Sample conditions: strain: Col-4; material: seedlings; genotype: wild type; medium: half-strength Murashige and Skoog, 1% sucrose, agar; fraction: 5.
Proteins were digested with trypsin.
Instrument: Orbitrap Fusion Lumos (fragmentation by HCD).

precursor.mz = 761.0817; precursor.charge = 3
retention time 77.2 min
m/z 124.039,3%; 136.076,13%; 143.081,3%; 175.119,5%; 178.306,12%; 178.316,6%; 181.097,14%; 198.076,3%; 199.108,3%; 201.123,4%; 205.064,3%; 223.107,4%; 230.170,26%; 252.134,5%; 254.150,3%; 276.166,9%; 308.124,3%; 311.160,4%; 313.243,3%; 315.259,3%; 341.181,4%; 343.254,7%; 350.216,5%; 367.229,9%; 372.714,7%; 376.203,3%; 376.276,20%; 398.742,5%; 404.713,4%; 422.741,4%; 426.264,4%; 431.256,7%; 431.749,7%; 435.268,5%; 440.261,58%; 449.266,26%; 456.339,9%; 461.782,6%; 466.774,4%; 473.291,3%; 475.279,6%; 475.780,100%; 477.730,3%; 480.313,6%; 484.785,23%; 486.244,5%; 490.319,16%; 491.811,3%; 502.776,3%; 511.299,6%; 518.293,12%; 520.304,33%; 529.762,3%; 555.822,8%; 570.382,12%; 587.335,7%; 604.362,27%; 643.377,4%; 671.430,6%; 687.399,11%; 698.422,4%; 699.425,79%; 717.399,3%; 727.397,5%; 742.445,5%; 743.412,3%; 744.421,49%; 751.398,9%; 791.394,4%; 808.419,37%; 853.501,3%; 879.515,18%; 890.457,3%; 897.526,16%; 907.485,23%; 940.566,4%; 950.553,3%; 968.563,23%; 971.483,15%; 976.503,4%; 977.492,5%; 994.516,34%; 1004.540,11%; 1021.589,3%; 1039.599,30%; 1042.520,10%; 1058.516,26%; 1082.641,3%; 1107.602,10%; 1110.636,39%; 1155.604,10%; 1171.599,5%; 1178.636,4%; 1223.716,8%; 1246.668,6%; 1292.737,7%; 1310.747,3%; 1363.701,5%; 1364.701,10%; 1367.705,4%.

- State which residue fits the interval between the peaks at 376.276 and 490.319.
  gap=114.043; residue=asparagine (N); residue mass=114.043

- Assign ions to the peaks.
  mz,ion
376.276,y1 +K[TMT6plex]
490.319,y2 +N
604.362,y3 +N
751.398,y4 +M[Oxidation]
376.203,y4++
808.419,y5 +G
404.713,y5++
971.483,y6 +Y
486.244,y6++
1058.516,y7 +S
529.762,y7++
1171.599,y8 +L
343.254,b1 +[TMT6plex]-I
456.339,b2 +I
570.382,b3 +N
699.425,b4 +E
897.526,b6 +PT
968.563,b7 +A
1039.599,b8 +A
1110.636,b9 +A
1223.716,b10 +L
1310.747,b11 +S
473.291,y2-NH3
587.335,y3-NH3
687.399,y4-CH4SO
744.421,y5-CH4SO
791.394,y5-NH3
372.714,y5-CH4SO++
907.485,y6-CH4SO
477.730,y6-NH3++
994.516,y7-CH4SO
1107.602,y8-CH4SO
1178.636,y9-CH4SO
879.515,b6-H2O
950.553,b7-H2O
1021.589,b8-H2O
1292.737,b11-H2O
315.259,a1
671.430,a4
940.566,a7
1082.641,a9
308.124,int SYG
341.181,int PTAA
136.076,imm Y
230.170,whole tag

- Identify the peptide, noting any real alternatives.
  #1 [TMT6plex]-IINEPTAAALSYGM[Oxidation]NNK[TMT6plex]	99%
Another precursor seems to contribute: [TMT6plex]-HLYVFDLETR/2 at m/z 761.42, with y1 175.119, y2 276.166, b2 480.313, y4 518.293, b3 643.377, b4 742.445, b6 1004.540, y8 1042.520, y9 1155.604, b8 1246.668